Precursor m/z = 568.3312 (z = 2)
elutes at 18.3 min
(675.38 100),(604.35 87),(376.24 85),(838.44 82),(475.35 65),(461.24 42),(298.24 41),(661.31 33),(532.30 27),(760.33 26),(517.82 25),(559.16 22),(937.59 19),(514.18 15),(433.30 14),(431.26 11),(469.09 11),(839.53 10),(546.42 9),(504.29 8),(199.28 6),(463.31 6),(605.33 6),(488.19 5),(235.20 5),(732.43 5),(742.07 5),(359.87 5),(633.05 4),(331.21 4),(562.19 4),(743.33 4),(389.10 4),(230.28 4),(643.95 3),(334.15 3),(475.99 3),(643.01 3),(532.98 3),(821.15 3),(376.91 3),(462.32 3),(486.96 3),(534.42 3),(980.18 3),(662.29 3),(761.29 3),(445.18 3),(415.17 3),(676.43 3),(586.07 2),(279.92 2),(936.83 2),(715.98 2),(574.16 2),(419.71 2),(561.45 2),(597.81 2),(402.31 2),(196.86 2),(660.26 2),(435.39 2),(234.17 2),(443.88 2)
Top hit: TPVYAEVK[TMT6plex], near certain
Modified residues: a TMT 6/10/11-plex tag on K8
Chemical formula: C50[13C]4H87N10[15N]O15
Theoretical neutral mass: 1134.6488 Da
Share of listed intensity explained: 84%
Bond coverage: 7 of 7
Interpreted peaks:
* 298.24 = b(3)
* 376.24 = y(1)
* 419.71 = y(5)++
* 433.30 = a(4)
* 461.24 = b(4)
* 462.32 = b(4) isotope
* 469.09 = y(6)++
* 475.35 = y(2)
* 504.29 = a(5)
* 514.18 = b(5)-H2O
* 517.82 = y(7)++
* 532.30 = b(5)
* 559.16 = precursor-H2O++
* 604.35 = y(3)
* 605.33 = y(3) isotope
* 661.31 = b(6)
* 662.29 = b(6) isotope
* 675.38 = y(4)
* 676.43 = y(4) isotope
* 732.43 = a(7)
* 760.33 = b(7)
* 761.29 = b(7) isotope
* 838.44 = y(5)
* 839.53 = y(5) isotope
* 937.59 = y(6)

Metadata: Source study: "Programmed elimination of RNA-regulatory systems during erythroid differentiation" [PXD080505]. Organisms in this study: Homo sapiens and Mus musculus. Experimental condition: material: sorted blood reticulocytes; method: TMT multiplexed, SPS-MS3 with FAIMS; fraction: BPRP fraction 07. Protein digestion was performed with trypsin. Tandem mass spectra were obtained by CID. Fragment masses are of low resolution, good to about 0.5 m/z.